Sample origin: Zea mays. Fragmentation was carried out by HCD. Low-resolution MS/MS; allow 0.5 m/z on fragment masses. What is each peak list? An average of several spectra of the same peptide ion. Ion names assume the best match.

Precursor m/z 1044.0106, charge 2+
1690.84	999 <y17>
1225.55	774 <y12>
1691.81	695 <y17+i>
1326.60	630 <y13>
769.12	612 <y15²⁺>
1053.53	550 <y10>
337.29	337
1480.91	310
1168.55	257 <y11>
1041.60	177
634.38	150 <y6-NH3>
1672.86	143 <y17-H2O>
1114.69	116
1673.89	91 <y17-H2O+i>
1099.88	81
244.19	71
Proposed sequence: IGLLPGPLTGDTADDQDSSSK (very likely, 90%)
Elemental formula: C87H143N23O36
Calculated monoisotopic mass: 2086.0066 Da
Intensity explained: 82%